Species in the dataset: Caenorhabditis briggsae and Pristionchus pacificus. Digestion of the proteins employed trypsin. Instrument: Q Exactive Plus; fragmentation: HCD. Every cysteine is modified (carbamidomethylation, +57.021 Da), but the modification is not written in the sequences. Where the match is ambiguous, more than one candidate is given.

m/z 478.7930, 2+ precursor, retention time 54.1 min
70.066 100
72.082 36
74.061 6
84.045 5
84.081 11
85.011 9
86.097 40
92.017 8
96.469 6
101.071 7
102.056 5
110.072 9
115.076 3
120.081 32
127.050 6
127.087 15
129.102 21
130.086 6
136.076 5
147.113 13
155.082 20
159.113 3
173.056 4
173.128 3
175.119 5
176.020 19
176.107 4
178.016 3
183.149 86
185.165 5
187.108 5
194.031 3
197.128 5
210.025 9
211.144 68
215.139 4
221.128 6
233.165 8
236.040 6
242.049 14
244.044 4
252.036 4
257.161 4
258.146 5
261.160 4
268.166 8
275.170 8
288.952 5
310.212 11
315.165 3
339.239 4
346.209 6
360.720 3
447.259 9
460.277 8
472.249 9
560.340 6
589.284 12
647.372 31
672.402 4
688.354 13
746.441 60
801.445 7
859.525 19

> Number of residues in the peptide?
9 residues.

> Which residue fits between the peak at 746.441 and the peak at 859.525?
The observed gap, 113.084, agrees with the residue mass of leucine or isoleucine (L/I), 113.084.

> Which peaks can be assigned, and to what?
147.113 y_1+ +K | 275.170 y_2+ +Q | 346.209 y_3+ +A | 447.259 y_4+ +T | 560.340 y_5+ +L | 647.372 y_6+ +S | 746.441 y_7+ +V | 859.525 y_8+ +L | 211.144 b_2+ +PL | 310.212 b_3+ +V | 129.102 y_1-H2O+ | 130.086 y_1-NH3+ | 257.161 y_2-H2O+ | 258.146 y_2-NH3+ | 183.149 a_2+ | 159.113 internal VS-CO | 187.108 internal VS | 197.128 internal LT-H2O | 215.139 internal LT | 70.066 P immonium | 72.082 V immonium | 74.061 T immonium | 84.045 Q-NH3 immonium | 84.081 K-NH3 immonium | 86.097 L/I immonium | 101.071 Q immonium

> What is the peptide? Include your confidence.
PLVSLTAQK (prob. 0.99)

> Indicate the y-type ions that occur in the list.
y1, y2, y3, y4, y5, y6, y7 and y8.

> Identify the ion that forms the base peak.
At m/z 70.066 the ion is P immonium, which denotes the immonium ion of proline.